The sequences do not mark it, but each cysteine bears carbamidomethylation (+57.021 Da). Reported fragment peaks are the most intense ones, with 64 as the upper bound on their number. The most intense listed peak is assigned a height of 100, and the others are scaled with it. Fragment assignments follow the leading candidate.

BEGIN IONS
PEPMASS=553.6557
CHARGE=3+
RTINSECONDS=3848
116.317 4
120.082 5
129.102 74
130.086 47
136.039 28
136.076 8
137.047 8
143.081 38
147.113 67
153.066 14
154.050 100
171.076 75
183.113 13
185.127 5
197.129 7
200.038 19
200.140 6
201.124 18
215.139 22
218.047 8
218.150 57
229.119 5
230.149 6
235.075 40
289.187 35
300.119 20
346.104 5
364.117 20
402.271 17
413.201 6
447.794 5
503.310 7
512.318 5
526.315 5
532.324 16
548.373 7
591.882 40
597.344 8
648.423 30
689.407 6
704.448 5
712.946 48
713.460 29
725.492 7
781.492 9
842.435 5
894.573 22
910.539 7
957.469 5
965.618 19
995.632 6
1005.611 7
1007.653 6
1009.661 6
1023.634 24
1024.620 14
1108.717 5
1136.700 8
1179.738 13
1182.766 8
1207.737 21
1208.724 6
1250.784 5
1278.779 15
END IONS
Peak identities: 147.113 -> y1 +K | 218.150 -> y2 +A | 289.187 -> y3 +A | 402.271 -> y4 +L | 725.492 -> y7 +PLI | 1182.766 -> y11 | 591.882 -> y11²⁺ | 648.423 -> y12²⁺ +L | 712.946 -> y13²⁺ +E | 235.075 -> b2 +SM[+15.9949] | 364.117 -> b3 +E | 129.102 -> y1-H2O | 130.086 -> y1-NH3 | 200.140 -> y2-H2O | 201.124 -> y2-NH3 | 171.076 -> b2-CH4SO | 300.119 -> b3-CH4SO | 346.104 -> b3-H2O | 413.201 -> b4-CH4SO | 532.324 -> parent-CH4SO³⁺
Sequence: SM[+15.9949]ELSTLRPLILAAK, 99%
Monoisotopic mass: 1657.9437 Da | Share of listed intensity explained: 53% | Cleavages seen: 8 of 14 | Species: Dreissena polymorpha | Residues whose order the peaks leave open: S1-M2, S5-R8, P9-I11

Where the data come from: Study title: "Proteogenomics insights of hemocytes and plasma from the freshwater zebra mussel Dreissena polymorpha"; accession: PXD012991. The biological material was derived from Dreissena polymorpha. Proteogenomic study of zebra mussel hemolymph combining RNA-seq-derived protein databases with shotgun proteomics to discover immune proteins in hemocytes and plasma. Four hemolymph-derived protein samples were analysed. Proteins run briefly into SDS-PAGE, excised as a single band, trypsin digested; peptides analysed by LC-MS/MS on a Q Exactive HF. Digested with trypsin.